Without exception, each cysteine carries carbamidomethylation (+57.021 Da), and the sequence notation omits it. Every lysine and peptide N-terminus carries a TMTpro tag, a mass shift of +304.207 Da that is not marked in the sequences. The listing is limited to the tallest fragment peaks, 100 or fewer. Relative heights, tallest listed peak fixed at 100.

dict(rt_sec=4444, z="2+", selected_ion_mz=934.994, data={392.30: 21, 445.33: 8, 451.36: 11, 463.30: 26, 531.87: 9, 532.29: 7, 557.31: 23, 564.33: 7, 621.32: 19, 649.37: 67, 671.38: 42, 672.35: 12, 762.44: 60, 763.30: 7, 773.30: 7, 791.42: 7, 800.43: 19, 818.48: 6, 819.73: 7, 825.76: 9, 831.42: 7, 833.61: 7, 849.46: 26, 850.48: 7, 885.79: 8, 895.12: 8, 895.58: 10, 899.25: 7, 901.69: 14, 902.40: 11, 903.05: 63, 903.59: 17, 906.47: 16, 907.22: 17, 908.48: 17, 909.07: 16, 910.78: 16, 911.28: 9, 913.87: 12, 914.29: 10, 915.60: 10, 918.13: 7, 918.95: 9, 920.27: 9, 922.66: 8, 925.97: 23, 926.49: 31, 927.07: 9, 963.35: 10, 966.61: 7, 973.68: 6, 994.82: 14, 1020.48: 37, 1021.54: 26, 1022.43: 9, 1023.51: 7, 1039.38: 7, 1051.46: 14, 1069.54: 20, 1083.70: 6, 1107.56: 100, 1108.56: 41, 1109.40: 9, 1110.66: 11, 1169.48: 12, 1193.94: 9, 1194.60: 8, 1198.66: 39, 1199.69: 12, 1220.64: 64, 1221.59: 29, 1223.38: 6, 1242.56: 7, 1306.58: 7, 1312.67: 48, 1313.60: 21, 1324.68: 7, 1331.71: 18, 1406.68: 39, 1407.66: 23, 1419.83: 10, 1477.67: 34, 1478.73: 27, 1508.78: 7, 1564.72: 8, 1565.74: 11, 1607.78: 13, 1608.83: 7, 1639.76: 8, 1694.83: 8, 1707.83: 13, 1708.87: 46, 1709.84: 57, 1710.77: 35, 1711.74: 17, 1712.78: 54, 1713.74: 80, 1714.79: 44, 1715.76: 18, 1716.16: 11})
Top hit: SAWLSGYENPVVSR
How sure: very strong
Modifications: only the fixed ones; Theoretical neutral mass: 1867.9753 Da; Explained intensity: 51%; Bonds covered: 12 of 13; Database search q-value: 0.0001; Neutral mass: 1867.973 Da
Annotation: {"y10": 1107.56, "b3": 649.37, "y11": 1220.64, "b4": 762.44, "b9": 1312.67, "y6": 671.38, "y10 isotope": 1108.56, "b8": 1198.66, "y12": 1406.68, "y9": 1020.48, "y13": 1477.67, "y11 isotope": 1221.59, "y13 isotope": 1478.73, "b5": 849.46, "y9 isotope": 1021.54, "b2": 463.30, "y12 isotope": 1407.66, "prec-H2O++": 925.97, "y5": 557.31, "b9 isotope": 1313.60, "b1": 392.30, "b7": 1069.54, "y7": 800.43, "a3": 621.32, "b6": 906.47, "b7-H2O": 1051.46, "b12": 1607.78, "b8 isotope": 1199.69, "y6 isotope": 672.35, "y8": 963.35, "b2-H2O": 445.33, "b13": 1694.83, "b11": 1508.78, "b4 isotope": 763.30, "b5-H2O": 831.42, "b5 isotope": 850.48, "b12 isotope": 1608.83}

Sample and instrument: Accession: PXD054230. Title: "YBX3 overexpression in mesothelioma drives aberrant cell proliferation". The material is from Homo sapiens. Protease for the digest: trypsin. Spectra from Orbitrap Fusion Lumos, fragmentation method CID. Fragment masses are of low resolution, good to about 0.5 m/z.